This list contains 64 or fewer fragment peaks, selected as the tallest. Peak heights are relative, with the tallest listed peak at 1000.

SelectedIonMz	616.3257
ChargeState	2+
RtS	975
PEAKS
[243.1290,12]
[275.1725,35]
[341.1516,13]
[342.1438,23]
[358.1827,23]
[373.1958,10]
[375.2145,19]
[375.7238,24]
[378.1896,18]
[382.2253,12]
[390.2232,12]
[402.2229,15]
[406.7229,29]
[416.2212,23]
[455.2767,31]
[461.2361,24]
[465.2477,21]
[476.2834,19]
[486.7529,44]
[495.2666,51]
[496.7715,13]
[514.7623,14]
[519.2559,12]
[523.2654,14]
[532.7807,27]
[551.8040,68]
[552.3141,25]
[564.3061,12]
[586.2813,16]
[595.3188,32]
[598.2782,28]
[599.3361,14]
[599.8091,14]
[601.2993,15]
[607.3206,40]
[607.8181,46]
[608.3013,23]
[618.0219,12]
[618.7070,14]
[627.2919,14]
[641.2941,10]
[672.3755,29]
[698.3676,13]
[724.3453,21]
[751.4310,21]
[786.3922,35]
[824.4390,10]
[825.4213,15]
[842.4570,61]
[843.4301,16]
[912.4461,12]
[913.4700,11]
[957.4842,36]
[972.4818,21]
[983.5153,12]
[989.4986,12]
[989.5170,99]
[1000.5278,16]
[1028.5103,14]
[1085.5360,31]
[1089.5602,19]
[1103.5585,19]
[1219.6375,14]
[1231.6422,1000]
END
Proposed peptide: EIFARPENAGK
Probability: 99%
PTMs: none; Molecular formula: C54H86N16O17; Monoisotopic mass: 1230.6357 Da; Error: +0.9 ppm; Backbone bonds with an ion: 8 of 10; Protein's organism: Brucella abortus; Order not fixed by the main ion series: R5-E7
Peaks accounted for:
ion	m/z
y3	275.17
int(FAR)	375.21
b4	461.24
y9-NH3^2+	486.75
y9^2+	495.27
b9^2+	514.76
y10^2+	551.80
y6-NH3	598.28
b5-H2O	599.34
p-H2O^2+	607.32
p-NH3^2+	607.82
y8-H2O	824.44
b7-H2O	825.42
y8	842.46
b7	843.43
b8	957.48
y9-NH3	972.48
y9	989.52
a9	1000.53
b9	1028.51
b10	1085.54
p	1231.64

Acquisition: Biological source: Brucella abortus. Sample conditions: material: cell lysate; extract: Strep-tag affinity pull-down of MpcA (MagStrep XT beads). The proteins underwent trypsin digestion. For these measurements the instrument was timsTOF Pro.